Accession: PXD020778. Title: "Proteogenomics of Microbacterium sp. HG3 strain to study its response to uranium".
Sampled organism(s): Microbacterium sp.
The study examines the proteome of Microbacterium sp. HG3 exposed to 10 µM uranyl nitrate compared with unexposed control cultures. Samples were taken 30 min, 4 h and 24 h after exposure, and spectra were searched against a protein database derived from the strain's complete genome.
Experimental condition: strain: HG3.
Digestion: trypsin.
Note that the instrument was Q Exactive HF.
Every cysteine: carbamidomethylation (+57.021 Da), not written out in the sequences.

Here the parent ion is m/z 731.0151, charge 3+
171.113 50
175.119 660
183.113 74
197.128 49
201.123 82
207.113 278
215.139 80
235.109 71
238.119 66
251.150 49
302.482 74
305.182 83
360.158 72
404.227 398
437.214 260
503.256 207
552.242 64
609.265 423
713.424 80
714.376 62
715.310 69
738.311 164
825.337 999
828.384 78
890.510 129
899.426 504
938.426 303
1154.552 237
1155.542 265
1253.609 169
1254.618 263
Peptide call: SFIDDHLAPTGVISEGDFDR
Confidence in the match: 0.99
Also possible: none found
Calculated monoisotopic mass: 2190.0229 Da; Precursor error: +0.2 ppm; Backbone bonds with an ion: 12 of 19; Neutral mass: 2190.023 Da; Residues the ladder does not order: S1-F2, I3-H6, P9-G11, F18-D19
Ion assignments: {"175.119": "y1", "183.113": "internal IS-H2O", "201.123": "internal IS", "207.113": "a2", "235.109": "b2", "251.150": "internal HL", "437.214": "y3", "552.242": "y4", "609.265": "y5", "715.310": "b6", "738.311": "y6", "825.337": "y7", "828.384": "b7", "899.426": "b8", "938.426": "y8", "1154.552": "b11", "1253.609": "b12"}